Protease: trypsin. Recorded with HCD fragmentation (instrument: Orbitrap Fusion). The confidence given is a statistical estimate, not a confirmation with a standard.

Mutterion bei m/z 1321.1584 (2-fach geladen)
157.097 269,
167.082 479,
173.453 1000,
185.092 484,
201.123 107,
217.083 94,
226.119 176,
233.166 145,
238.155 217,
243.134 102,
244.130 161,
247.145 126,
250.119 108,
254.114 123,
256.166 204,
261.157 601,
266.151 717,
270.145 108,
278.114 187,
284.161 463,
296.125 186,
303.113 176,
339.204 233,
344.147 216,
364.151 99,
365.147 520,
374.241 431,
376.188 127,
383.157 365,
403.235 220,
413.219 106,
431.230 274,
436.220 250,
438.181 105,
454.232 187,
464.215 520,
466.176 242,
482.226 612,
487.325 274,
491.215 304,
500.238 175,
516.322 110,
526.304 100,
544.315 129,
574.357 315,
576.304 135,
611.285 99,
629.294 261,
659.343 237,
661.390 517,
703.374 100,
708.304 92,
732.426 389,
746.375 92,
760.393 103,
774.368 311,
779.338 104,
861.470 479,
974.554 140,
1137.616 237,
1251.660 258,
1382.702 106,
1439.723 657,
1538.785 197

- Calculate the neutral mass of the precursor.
  Subtract 1.00728 from the m/z and multiply the result by 2: 2640.302 Da.

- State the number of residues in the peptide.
  A total of 24 residues.

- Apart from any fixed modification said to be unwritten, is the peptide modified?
  None.

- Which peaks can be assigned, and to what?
  y2 = 261.157, y3 = 374.241, y4 = 487.325, y5 = 574.357, y6 = 661.390, y7 = 732.426, y8 = 861.470, y9 = 974.554, y10 = 1137.616, y11 = 1251.660, y12 = 1382.702, y13 = 1439.723, y14 = 1538.785, b2 = 217.083, b5 = 500.238, b7 = 760.393, y2-NH3 = 244.130, b3-H2O = 296.125, b4-H2O = 383.157, b5-H2O = 482.226, b6-H2O = 629.294, internal PSV-H2O = 266.151, internal PSV = 284.161, internal GMN = 303.113, internal LDD = 344.147, internal FLD = 376.188, internal PSVF = 431.230, internal GMNY = 466.176, internal FLDD = 491.215, internal PSVFL = 544.315, internal PSVFLD = 659.343

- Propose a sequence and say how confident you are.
  1. ESPSVFLDDLVGMNYIEASSLLNK - near certain

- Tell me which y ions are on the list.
  y2, y3, y4, y5, y6, y7, y8, y9, y10, y11, y12, y13 and y14.

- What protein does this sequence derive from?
  PASTA domain protein (HMPREF0397_0327, D5RAU2), residues 131 to 154.

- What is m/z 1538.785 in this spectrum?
  At m/z 1538.785: y14, corresponding to the last 14 residues (VGMNYIEASSLLNK), charge 1+.

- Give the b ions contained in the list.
  b2, b5 and b7.